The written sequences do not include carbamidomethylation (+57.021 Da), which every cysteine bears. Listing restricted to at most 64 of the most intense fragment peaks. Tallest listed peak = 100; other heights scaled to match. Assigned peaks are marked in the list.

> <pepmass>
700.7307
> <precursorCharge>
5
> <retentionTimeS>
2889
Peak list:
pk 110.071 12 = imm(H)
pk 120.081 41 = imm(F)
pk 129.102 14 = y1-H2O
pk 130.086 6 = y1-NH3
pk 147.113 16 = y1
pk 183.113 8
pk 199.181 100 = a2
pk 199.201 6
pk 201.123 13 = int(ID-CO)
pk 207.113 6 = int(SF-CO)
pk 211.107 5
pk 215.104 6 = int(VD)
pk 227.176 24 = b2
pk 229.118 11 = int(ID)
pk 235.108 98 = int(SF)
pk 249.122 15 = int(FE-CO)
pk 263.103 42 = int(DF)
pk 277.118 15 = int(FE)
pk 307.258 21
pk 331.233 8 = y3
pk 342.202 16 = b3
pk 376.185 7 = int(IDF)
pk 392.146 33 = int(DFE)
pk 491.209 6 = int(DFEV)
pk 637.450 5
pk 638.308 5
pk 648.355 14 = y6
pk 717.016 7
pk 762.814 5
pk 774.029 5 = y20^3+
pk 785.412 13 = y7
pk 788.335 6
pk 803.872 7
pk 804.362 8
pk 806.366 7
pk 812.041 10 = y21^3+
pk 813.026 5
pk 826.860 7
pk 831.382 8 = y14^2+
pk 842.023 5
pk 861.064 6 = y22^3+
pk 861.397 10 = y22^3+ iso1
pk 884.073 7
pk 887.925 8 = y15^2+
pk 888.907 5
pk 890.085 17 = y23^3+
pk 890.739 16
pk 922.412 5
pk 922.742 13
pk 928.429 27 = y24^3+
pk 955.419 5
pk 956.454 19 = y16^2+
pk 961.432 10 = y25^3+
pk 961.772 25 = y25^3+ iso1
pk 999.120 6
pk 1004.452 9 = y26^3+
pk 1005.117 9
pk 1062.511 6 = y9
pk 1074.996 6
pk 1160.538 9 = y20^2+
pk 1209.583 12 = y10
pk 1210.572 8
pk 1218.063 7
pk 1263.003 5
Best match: IIDFEVDSFNGDHVHLGEHEFNYHSTEALK
P(correct): 0.99
Mods: none
Formula: C157H223N41O51
Precursor error: +1.6 ppm
Bond coverage: 18 of 29

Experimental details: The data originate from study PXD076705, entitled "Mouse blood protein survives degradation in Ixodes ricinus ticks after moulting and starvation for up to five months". In terms of species, the sample is from Ixodes ricinus. The sample: material: whole tick protein extract (pooled ticks). Digestion of the proteins employed trypsin. Precursors were fragmented using HCD; instrument: Q Exactive HF.